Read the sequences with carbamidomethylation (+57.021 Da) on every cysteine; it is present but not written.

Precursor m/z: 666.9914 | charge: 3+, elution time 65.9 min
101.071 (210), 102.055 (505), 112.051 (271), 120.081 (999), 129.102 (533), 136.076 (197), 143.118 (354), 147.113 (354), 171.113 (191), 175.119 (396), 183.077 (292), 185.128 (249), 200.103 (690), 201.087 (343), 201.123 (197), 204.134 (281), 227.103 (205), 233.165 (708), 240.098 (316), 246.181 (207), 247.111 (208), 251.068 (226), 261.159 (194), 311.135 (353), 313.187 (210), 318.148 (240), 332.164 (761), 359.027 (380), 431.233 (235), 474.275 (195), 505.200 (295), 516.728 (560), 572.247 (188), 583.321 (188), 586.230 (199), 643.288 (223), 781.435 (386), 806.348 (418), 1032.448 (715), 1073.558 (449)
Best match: AQIVNGLAEAPENETEEGK
How sure: very likely, 90%
Alternatives: none in contention
Mods: none
Calculated monoisotopic mass: 1997.9542 Da
Precursor error: -0.9 ppm
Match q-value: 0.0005
From protein: Nucleosome assembly protein (D9Q98_007763, A0A9D4YTH1)
Organism: Chlorella vulgaris
Peak annotations:
1032.45 → y9
200.10 → b2
516.73 → y9^2+
129.10 → y1-H2O
102.06 → immonium E
806.35 → y7
147.11 → y1
183.08 → b2-NH3
204.13 → y2
643.29 → y12-H2O^2+
313.19 → b3
101.07 → immonium Q
583.32 → b6

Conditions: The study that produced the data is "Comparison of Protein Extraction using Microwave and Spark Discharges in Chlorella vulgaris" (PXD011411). The sample is from Chlorella vulgaris. Sample conditions: material: whole cells; treatment: spark discharge; extract: pellet; time: directly processed. Proteins were subjected to digestion with trypsin. Run on Q Exactive, fragmented with HCD.